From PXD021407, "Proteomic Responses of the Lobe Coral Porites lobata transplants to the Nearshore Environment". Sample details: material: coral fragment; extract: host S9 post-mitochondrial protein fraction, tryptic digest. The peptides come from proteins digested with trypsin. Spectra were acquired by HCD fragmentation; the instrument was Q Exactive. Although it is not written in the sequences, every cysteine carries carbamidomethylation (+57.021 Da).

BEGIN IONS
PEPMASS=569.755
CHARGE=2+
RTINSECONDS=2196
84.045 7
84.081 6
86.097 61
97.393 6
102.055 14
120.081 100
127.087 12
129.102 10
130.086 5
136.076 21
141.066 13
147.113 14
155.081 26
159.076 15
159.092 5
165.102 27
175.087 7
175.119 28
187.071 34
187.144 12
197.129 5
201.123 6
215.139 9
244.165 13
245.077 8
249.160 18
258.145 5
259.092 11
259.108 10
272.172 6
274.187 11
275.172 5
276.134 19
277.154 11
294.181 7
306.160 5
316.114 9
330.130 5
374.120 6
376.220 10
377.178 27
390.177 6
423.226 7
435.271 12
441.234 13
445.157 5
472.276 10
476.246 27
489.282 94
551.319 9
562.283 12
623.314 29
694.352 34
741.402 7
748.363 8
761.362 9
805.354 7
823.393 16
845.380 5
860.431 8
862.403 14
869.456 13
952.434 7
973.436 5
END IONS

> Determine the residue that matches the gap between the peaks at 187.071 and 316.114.
Spacing 129.043 -> glutamate (E), residue mass 129.043.

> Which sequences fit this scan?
{"ADEEAFVSDR": 0.99}

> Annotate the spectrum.
84.045  imm(E-18)
102.055  imm(E)
120.081  imm(F)
159.076  a2
175.119  y1
187.071  b2
316.114  b3
330.130  internal EEA
374.120  internal DEE
377.178  y3
445.157  b4
476.246  y4
623.314  y5
694.352  y6
823.393  y7
952.434  y8

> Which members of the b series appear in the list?
b2, b3 and b4.

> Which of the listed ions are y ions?
y1, y3, y4, y5, y6, y7 and y8.